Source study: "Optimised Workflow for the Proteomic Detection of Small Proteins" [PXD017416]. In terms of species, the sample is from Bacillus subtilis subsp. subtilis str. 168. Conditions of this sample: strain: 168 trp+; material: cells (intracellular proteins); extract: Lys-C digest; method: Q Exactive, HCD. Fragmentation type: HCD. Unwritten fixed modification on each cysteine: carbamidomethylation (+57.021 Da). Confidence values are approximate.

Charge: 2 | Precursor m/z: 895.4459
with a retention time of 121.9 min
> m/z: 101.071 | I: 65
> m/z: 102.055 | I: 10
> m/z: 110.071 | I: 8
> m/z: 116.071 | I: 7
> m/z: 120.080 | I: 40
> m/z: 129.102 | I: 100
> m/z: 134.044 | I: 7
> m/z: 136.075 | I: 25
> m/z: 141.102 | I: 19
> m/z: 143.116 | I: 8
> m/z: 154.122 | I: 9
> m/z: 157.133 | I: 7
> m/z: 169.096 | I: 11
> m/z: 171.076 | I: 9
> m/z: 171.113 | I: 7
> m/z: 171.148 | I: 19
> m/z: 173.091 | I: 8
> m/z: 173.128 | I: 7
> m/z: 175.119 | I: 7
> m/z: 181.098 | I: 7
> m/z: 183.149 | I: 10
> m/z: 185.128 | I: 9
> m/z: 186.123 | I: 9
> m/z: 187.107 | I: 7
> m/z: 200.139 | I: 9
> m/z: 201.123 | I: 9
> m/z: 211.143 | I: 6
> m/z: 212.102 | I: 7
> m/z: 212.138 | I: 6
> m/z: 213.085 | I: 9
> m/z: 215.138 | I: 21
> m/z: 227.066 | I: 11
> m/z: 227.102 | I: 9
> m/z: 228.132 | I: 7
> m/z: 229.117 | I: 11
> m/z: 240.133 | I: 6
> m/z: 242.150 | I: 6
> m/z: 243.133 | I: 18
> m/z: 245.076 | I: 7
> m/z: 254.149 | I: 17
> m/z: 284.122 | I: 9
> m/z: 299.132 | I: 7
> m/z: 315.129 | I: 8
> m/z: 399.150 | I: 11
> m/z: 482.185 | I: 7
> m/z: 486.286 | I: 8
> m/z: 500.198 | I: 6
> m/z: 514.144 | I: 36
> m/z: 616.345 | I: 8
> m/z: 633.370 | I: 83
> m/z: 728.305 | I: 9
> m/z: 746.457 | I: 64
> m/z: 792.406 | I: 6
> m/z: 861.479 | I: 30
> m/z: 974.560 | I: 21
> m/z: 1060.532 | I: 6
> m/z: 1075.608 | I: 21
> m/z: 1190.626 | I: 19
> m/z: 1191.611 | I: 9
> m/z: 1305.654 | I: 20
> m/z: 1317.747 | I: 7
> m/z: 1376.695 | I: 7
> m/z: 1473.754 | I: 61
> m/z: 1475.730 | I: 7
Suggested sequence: TSQPADDTLDIPTFLR, 90%
PTMs: none; Molecular formula: C78H124N20O28; Calculated monoisotopic mass: 1788.8894 Da; Precursor error: -6.8 ppm; Matched intensity: 47%; Backbone bonds with an ion: 10 of 15; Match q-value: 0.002; Measured neutral mass: 1788.877 Da; Peptide ends: one end was not made by the enzyme
Peak identities:
> m/z: 101.071 | I: 65 immonium Q
> m/z: 102.055 | I: 10 none
> m/z: 110.071 | I: 8 none
> m/z: 116.071 | I: 7 none
> m/z: 120.080 | I: 40 immonium F
> m/z: 129.102 | I: 100 none
> m/z: 134.044 | I: 7 none
> m/z: 136.075 | I: 25 none
> m/z: 141.102 | I: 19 none
> m/z: 143.116 | I: 8 none
> m/z: 154.122 | I: 9 none
> m/z: 157.133 | I: 7 none
> m/z: 169.096 | I: 11 none
> m/z: 171.076 | I: 9 b2-H2O
> m/z: 171.113 | I: 7 none
> m/z: 171.148 | I: 19 none
> m/z: 173.091 | I: 8 none
> m/z: 173.128 | I: 7 none
> m/z: 175.119 | I: 7 y1
> m/z: 181.098 | I: 7 none
> m/z: 183.149 | I: 10 none
> m/z: 185.128 | I: 9 none
> m/z: 186.123 | I: 9 none
> m/z: 187.107 | I: 7 none
> m/z: 200.139 | I: 9 none
> m/z: 201.123 | I: 9 none
> m/z: 211.143 | I: 6 none
> m/z: 212.102 | I: 7 none
> m/z: 212.138 | I: 6 none
> m/z: 213.085 | I: 9 none
> m/z: 215.138 | I: 21 none
> m/z: 227.066 | I: 11 none
> m/z: 227.102 | I: 9 none
> m/z: 228.132 | I: 7 none
> m/z: 229.117 | I: 11 none
> m/z: 240.133 | I: 6 none
> m/z: 242.150 | I: 6 none
> m/z: 243.133 | I: 18 none
> m/z: 245.076 | I: 7 none
> m/z: 254.149 | I: 17 none
> m/z: 284.122 | I: 9 internal PAD
> m/z: 299.132 | I: 7 b3-H2O
> m/z: 315.129 | I: 8 none
> m/z: 399.150 | I: 11 internal PADD
> m/z: 482.185 | I: 7 none
> m/z: 486.286 | I: 8 none
> m/z: 500.198 | I: 6 internal PADDT
> m/z: 514.144 | I: 36 none
> m/z: 616.345 | I: 8 y5-NH3
> m/z: 633.370 | I: 83 y5
> m/z: 728.305 | I: 9 none
> m/z: 746.457 | I: 64 y6
> m/z: 792.406 | I: 6 y14-H2O++
> m/z: 861.479 | I: 30 y7
> m/z: 974.560 | I: 21 y8
> m/z: 1060.532 | I: 6 none
> m/z: 1075.608 | I: 21 y9
> m/z: 1190.626 | I: 19 y10
> m/z: 1191.611 | I: 9 none
> m/z: 1305.654 | I: 20 y11
> m/z: 1317.747 | I: 7 none
> m/z: 1376.695 | I: 7 y12
> m/z: 1473.754 | I: 61 y13
> m/z: 1475.730 | I: 7 none